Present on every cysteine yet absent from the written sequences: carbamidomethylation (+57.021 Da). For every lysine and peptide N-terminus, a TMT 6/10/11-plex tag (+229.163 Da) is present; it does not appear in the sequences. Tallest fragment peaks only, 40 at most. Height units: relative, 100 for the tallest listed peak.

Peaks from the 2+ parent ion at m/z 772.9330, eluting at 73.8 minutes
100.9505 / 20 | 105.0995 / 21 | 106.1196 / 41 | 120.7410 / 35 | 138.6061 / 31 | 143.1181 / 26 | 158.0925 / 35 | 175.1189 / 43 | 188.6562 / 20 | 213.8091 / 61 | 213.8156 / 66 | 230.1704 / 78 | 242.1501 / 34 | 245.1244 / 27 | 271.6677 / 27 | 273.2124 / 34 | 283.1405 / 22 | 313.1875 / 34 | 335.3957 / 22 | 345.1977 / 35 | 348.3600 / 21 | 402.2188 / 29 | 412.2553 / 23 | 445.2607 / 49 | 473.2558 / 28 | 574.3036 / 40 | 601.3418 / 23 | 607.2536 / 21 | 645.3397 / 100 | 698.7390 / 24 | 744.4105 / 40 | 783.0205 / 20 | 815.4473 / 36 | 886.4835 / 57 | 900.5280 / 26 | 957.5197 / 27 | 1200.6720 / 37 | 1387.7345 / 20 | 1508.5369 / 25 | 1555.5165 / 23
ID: DGATAVAAAVVAGSR
Confidence: almost certain, 99%
Mods: only the fixed ones
Molecular formula: C62[13C]4H114N19[15N]O22
Calculated monoisotopic mass: 1543.8521 Da
Backbone bonds with an ion: 10 of 14
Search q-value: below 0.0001
From protein: Protein HIRA homolog (Hira, O17468)
Observed mass: 1543.851 Da
Ions assigned:
  158.0925 y1-NH3
  175.1189 y1
  230.1704 tag ion
  242.1501 internal AVA
  245.1244 y2-NH3
  313.1875 internal AVAA
  345.1977 b1
  402.2188 b2
  445.2607 a3
  473.2558 b3
  574.3036 b4
  645.3397 b5
  744.4105 b6
  815.4473 b7
  886.4835 b8
  900.5280 y10
  957.5197 b9
  1200.6720 y14

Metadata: The sample was obtained from Drosophila melanogaster. Proteins were digested with trypsin. Which fragmentation method? HCD.